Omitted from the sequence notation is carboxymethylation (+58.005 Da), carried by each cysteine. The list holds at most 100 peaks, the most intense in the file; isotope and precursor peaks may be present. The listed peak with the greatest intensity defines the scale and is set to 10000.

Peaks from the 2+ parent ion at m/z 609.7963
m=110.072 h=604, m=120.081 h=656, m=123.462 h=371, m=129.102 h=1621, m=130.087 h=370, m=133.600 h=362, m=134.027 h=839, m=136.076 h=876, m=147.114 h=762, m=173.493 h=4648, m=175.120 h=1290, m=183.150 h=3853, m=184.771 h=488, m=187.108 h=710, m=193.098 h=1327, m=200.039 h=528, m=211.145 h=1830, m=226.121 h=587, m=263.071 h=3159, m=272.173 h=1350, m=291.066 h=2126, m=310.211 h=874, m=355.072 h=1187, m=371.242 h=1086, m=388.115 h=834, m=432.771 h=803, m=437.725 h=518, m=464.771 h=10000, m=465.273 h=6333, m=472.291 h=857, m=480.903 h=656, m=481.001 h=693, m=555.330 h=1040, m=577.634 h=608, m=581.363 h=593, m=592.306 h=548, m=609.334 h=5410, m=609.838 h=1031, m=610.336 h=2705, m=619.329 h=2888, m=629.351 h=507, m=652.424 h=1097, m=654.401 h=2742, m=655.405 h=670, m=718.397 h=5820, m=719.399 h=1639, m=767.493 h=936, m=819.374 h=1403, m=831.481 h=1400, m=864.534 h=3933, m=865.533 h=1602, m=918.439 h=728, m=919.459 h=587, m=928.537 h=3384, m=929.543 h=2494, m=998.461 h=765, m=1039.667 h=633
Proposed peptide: CEPIVM[Oxidation]TVPR (0.99)
Mods: oxidation on M6 | Formula: C51H87N13O17S2 | Precursor error: -0.3 ppm | Intensity explained: 64% | Bond coverage: 8 of 9 | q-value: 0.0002 | Protein: Coronin-1B (CORO1B, Q9BR76) | Order not shown by the fragments: C1-E2
Peak annotations: y1 = 175.120, y2 = 272.173, y3 = 371.242, y4 = 472.291, y5 = 619.329, y6 = 718.397, y7 = 831.481, y8 = 928.537, y8^2 = 464.771, b2 = 291.066, b3 = 388.115, y5-CH4SO = 555.330, y6-CH4SO = 654.401, y8-CH4SO = 864.534, y8-CH4SO^2 = 432.771, a1 = 134.027, a2 = 263.071, internal PI-CO = 183.150, internal PI = 211.145, y8^2 M+1 = 465.273, y6-CH4SO M+1 = 655.405, y6 M+1 = 719.399, y8-CH4SO M+1 = 865.533, y8 M+1 = 929.543

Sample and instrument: Species sampled: Homo sapiens. Conditions of this sample: material: immortalized podocytes, streptavidin pulldown; treatment: BioID bait Rac1; genotype: wild type. The peptides come from proteins digested with trypsin. The experiment used Orbitrap Fusion as its mass spectrometer.